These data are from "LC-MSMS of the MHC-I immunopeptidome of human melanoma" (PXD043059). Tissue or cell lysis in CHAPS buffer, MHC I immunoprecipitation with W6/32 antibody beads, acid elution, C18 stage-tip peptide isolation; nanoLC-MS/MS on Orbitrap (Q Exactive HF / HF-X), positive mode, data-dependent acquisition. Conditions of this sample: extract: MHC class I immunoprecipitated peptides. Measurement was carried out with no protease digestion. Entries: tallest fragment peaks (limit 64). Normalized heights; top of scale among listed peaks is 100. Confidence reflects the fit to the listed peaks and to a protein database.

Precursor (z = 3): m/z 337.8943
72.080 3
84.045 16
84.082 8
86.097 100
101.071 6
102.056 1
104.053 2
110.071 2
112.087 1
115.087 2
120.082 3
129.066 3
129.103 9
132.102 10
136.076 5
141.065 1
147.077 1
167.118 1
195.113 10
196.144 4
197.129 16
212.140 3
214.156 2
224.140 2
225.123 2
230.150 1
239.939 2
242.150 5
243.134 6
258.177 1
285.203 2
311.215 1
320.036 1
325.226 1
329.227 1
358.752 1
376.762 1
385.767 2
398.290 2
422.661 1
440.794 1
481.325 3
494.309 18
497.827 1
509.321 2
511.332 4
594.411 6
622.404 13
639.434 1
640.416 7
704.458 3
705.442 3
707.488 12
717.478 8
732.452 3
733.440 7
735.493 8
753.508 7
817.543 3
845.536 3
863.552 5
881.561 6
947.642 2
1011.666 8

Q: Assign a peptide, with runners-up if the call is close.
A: QLLRKIQL 99%

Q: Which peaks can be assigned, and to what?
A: imm. Q-NH3 84.045, imm. K-NH3 84.082, imm. L/I 86.097, a1 101.071, imm. R-NH3 112.087, y1 132.102, a2 214.156, b2-H2O 224.140, b2-NH3 225.123, b2 242.150, y2-NH3 243.134, internal-RK 285.203, b5-H2O++ 311.215, y5++ 329.227, b6++ 376.762, y6++ 385.767, internal-LRK 398.290, b7++ 440.794, b4-NH3 494.309, b4 511.332, b5-NH3 622.404, b5 639.434, y5-NH3 640.416, b6-NH3 735.493, y6-NH3 753.508, b7-NH3 863.552, precursor 1011.666

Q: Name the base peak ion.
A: m/z 86.097, ion imm. L/I, the immonium ion of leucine or isoleucine.

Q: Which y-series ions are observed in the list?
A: y1, y5 and y6.

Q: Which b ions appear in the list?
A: b2, b4, b5, b6 and b7.